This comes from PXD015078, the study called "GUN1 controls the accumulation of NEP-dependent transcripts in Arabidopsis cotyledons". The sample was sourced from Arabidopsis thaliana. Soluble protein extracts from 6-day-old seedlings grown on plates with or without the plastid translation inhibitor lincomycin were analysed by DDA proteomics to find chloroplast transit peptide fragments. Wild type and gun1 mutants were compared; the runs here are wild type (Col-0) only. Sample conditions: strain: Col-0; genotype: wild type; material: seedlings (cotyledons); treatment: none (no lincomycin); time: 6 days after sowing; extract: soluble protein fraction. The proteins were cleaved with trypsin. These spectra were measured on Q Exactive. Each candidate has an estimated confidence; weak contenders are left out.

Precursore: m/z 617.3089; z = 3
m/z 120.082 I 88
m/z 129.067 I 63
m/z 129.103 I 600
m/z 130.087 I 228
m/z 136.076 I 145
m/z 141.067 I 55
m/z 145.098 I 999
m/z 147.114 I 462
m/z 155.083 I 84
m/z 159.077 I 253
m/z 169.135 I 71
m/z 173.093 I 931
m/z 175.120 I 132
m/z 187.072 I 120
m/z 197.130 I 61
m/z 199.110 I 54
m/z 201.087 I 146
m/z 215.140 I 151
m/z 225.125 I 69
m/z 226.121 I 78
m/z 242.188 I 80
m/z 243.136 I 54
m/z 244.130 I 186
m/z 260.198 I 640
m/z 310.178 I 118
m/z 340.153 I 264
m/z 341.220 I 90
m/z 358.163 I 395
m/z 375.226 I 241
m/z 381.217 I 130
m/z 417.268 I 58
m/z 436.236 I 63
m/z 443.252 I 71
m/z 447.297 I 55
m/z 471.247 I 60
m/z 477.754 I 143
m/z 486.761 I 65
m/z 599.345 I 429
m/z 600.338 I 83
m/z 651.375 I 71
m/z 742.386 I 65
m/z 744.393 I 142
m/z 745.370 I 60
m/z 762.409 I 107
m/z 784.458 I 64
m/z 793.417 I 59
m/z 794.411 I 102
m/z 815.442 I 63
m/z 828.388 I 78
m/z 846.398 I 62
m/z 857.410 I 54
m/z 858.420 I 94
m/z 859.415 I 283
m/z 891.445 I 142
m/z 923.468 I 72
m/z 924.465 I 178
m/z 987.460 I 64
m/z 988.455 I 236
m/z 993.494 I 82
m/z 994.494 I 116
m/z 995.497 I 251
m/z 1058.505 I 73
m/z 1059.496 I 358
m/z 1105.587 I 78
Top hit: DATDDKVTIES[Formyl]AEATKK
Conf.: long shot
Peak annotations: y(1)-H2O 129.103 | y(1)-NH3 130.087 | y(1) 147.114 | a(2) 159.077 | b(2) 187.072 | y(4) 447.297 | y(7)-H2O 744.393 | y(7)-NH3 745.370 | y(7) 762.409 | b(8)-H2O 828.388 | b(8) 846.398 | y(8) 891.445 | y(10) 1105.587